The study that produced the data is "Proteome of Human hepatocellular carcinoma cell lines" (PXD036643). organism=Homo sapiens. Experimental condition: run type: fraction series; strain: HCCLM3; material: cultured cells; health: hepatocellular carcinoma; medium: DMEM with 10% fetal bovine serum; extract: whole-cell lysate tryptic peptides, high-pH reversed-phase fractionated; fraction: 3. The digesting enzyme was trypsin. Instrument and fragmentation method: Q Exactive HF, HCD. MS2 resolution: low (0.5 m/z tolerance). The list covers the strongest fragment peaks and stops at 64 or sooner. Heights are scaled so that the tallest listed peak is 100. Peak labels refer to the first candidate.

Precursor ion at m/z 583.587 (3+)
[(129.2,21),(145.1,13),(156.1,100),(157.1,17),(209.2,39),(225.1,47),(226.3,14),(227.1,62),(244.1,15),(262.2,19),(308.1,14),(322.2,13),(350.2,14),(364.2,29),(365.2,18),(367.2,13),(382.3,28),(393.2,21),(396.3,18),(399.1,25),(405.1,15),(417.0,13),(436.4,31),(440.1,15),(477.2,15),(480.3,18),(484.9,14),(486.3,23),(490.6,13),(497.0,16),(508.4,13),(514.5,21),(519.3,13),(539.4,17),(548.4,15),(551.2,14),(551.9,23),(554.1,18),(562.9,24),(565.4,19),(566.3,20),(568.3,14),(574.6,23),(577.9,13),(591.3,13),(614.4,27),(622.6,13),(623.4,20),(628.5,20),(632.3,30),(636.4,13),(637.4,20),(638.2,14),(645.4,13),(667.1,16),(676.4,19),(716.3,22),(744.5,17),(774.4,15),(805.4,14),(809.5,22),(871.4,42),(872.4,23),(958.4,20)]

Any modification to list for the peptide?
Yes. To be listed: carbamidomethylation on C2 and carbamidomethylation on C10.

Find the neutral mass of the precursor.
Neutral mass: 1747.739 Da; formula: (m/z − 1.00728) × 3.

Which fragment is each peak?
156.1 (y1), 227.1 (y2), 364.2 (y3), 477.2 (y4), 614.4 (y5), 774.4 (y6), 871.4 (y7), 436.4 (y7++), 958.4 (y8), 548.4 (y9++), 632.3 (y11++), 744.5 (y13++), 399.1 (b3), 396.3 (b7++), 568.3 (b10++), 209.2 (y2-H2O), 577.9 (prec-H2O+++), 872.4 (y7 13C)

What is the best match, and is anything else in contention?
TC[+57.0215]HSPAHSPC[+57.0215]HIHAH
Probability correct: 99%
Other contenders: none